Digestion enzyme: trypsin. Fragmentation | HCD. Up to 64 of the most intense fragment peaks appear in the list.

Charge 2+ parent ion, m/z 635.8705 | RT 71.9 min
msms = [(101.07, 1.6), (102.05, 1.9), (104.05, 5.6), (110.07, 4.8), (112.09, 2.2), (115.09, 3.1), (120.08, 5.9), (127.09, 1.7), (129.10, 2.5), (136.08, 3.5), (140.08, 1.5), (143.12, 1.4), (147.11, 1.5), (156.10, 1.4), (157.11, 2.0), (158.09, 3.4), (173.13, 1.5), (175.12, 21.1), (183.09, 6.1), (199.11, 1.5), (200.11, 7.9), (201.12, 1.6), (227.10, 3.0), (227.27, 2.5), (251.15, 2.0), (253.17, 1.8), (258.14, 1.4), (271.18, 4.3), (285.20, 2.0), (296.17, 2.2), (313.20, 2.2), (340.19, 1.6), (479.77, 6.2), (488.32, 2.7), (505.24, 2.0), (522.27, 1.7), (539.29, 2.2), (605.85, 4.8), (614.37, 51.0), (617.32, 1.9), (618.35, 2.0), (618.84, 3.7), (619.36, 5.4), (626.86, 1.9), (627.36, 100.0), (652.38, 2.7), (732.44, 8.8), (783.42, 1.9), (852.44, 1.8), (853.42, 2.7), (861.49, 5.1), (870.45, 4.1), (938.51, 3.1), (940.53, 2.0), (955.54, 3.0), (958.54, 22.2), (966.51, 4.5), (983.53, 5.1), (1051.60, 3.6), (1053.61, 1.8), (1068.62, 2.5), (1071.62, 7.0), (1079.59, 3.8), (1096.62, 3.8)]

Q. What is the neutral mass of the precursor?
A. Neutral mass = 2 × (m/z − 1.00728) = 1269.726 Da.

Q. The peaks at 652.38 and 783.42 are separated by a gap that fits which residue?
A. The peaks are 131.04 apart, matching methionine (M) with residue mass 131.04.

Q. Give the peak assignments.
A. 175.12 = y1 | 488.32 = y4 | 619.36 = y5 | 732.44 = y6 | 861.49 = y7 | 958.54 = y8 | 479.77 = y8²⁺ | 1071.62 = y9 | 200.11 = b1 | 313.20 = b2 | 539.29 = b4 | 652.38 = b5 | 783.42 = b6 | 870.45 = b7 | 983.53 = b8 | 1096.62 = b9 | 157.11 = y1-H2O | 158.09 = y1-NH3 | 271.18 = y2-NH3 | 940.53 = y8-H2O | 1053.61 = y9-H2O | 296.17 = b2-NH3 | 522.27 = b4-NH3 | 852.44 = b7-H2O | 853.42 = b7-NH3 | 966.51 = b8-NH3 | 1079.59 = b9-NH3 | 285.20 = a2 | 955.54 = a8 | 1068.62 = a9 | 626.86 = precursor-H2O²⁺ | 627.36 = precursor-NH3²⁺ | 173.13 = internal SL-CO | 199.11 = internal PE-CO | 201.12 = internal SL | 227.10 = internal PE | 340.19 = internal LPE | 102.05 = immonium E | 104.05 = immonium M | 112.09 = immonium R-NH3

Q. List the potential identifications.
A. (carb)-RLPELMSLLR
Reliability: 85%